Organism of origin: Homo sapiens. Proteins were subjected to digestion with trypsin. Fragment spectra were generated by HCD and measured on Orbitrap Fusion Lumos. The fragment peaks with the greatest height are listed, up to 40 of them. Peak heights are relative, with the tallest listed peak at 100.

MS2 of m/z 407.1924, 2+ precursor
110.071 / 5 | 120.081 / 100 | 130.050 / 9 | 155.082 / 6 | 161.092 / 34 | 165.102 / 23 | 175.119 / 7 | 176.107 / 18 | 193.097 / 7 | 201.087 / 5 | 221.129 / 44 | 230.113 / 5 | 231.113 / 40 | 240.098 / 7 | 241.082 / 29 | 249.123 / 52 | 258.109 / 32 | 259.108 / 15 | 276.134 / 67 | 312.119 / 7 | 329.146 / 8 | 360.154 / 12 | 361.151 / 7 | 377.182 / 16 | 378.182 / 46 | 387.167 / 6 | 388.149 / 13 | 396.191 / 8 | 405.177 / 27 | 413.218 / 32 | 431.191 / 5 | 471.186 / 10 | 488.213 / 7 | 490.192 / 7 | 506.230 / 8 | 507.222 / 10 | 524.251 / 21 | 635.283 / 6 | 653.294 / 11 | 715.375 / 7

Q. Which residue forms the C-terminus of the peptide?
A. That is alanine (A).

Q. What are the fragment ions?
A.
m/z 161.092: y2
m/z 249.123: b2
m/z 396.191: b3
m/z 524.251: b4
m/z 653.294: b5
m/z 231.113: b2-H2O
m/z 378.182: b3-H2O
m/z 507.222: b4-NH3
m/z 635.283: b5-H2O
m/z 221.129: a2
m/z 201.087: internal EA
m/z 230.113: internal QE-CO
m/z 240.098: internal QE-H2O
m/z 258.109: internal QE
m/z 276.134: internal FQ
m/z 329.146: internal QEA
m/z 377.182: internal TFQ
m/z 387.167: internal FQE-H2O
m/z 405.177: internal FQE
m/z 120.081: F immonium

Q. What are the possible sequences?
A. FTFQEAA
Estimated confidence: 0.85
Competing matches: n/a

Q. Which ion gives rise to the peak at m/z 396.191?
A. For m/z 396.191, the assignment is b3: the first 3 residues (FTF), charge 1+.

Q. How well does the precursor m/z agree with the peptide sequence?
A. Calculated m/z 407.1925 implies an error of -0.3 ppm.